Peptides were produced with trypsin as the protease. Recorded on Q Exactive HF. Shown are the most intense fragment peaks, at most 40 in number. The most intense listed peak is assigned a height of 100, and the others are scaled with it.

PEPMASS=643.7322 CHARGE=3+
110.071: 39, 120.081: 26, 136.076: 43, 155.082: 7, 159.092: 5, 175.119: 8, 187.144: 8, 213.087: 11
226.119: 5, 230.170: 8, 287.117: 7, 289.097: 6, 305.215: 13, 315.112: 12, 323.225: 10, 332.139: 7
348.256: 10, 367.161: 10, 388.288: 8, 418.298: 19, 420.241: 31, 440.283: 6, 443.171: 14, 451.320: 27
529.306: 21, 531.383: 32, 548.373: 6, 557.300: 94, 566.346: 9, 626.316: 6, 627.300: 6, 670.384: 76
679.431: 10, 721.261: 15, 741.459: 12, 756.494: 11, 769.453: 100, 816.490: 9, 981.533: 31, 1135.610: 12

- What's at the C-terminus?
  That is lysine (K).

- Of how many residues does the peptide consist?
  The peptide is 11 residues long.

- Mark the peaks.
  y1 +K[+304.2071] at 451.32, y2 +D at 566.35, y3 +L at 679.43, y4 +H at 816.49, b1 +[+304.2071]-L at 418.30, b2 +L at 531.38, b4 +PQ at 756.49, imm H at 110.07, imm F at 120.08, cleaved tag at 305.22

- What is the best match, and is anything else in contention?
  [+304.2071]-LLPQFPLHLDK[+304.2071]
Posterior probability: 99%
Not ruled out: -

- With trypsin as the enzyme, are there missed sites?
  No missed sites.

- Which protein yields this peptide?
  Carnosine N-methyltransferase (Carnmt1, Q5BJZ6), residues 92 to 102.

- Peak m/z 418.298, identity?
  The signal at m/z 418.298 is annotated b1: the first residue (L), charge 1+.